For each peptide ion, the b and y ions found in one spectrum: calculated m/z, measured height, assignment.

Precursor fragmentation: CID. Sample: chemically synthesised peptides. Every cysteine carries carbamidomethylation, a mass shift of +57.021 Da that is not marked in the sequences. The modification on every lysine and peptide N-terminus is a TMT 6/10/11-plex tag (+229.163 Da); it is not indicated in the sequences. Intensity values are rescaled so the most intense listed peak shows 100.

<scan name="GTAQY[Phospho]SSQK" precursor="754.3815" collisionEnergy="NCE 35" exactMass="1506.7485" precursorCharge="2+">
<productMz>287.192 376.276 388.239 459.276 461.218 504.334 525.247 587.335 591.366 611.289 678.398 830.365 917.397 921.428 1004.429 1049.487 1120.524 1132.487 1221.571</productMz>
<abundance>8 100 29 34 3 21 4 25 28 8 39 21 8 24 12 10 39 31 14</abundance>
<ann>"b1" "y1" "b2" "b3" "y5^2" "y2" "y6^2" "b4" "y3" "y8^2" "y4" "b5" "b6" "y5" "b7" "y6" "y7" "b8" "y8"</ann>
</scan>

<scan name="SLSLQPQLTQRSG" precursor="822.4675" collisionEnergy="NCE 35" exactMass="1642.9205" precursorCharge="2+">
<productMz>317.202 319.172 430.286 447.231 517.318 548.279 630.402 661.363 741.435 758.461 784.952 789.421 855.514 886.474 983.572 1014.533 1096.656 1127.617 1197.704 1214.649 1325.763 1327.733</productMz>
<abundance>11 2 14 3 23 10 25 8 30 100 7 16 1 93 12 23 12 15 6 27 2 12</abundance>
<ann>"b1" "y3" "b2" "y4" "b3" "y5" "b4" "y6" "b11^2" "b5" "b12^2" "y7" "b6" "y8" "b7" "y9" "b8" "y10" "b9" "y11" "b10" "y12"</ann>
</scan>

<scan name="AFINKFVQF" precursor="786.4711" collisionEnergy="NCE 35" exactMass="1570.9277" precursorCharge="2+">
<productMz>294.145 301.207 448.276 449.273 516.834 561.360 590.368 639.902 675.403 703.932 897.540 1011.582 1032.661 1124.667 1179.729 1271.735 1278.797</productMz>
<abundance>1 10 15 3 23 11 59 83 7 100 7 19 5 12 6 15 8</abundance>
<ann>"y2" "b1" "b2" "y5^2" "b5^2" "b3" "b6^2" "b7^2" "b4" "b8^2" "y5" "y6" "b5" "y7" "b6" "y8" "b7"</ann>
</scan>

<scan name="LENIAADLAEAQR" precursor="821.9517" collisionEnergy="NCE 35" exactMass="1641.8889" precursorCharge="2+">
<productMz>343.254 344.193 374.215 401.706 472.297 503.257 529.285 574.294 586.340 650.828 687.378 699.424 770.461 802.405 841.498 873.442 944.480 956.525 1057.564 1069.609 1171.607 1269.689 1300.649 1468.785</productMz>
<abundance>46 12 19 4 62 4 8 19 100 12 58 81 69 8 8 58 81 4 35 54 73 23 54 15</abundance>
<ann>"b1" "y6^2" "y3" "y7^2" "b2" "y4" "y10^2" "y5" "b3" "y12^2" "y6" "b4" "b5" "y7" "b6" "y8" "y9" "b7" "y10" "b8" "y11" "b10" "y12" "b12"</ann>
</scan>

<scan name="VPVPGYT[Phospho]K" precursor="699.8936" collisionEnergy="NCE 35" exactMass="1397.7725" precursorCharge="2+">
<productMz>329.239 376.276 389.191 426.291 437.717 525.360 535.778 557.290 622.413 679.434 777.375 842.497 874.427 973.496 1023.511 1070.548</productMz>
<abundance>100 53 12 8 17 79 6 34 6 7 18 6 63 40 3 86</abundance>
<ann>"b1" "y1" "y4^2" "b2" "y5^2" "b3" "y7^2" "y2" "b4" "b5" "y4" "b6" "y5" "y6" "b7" "y7"</ann>
</scan>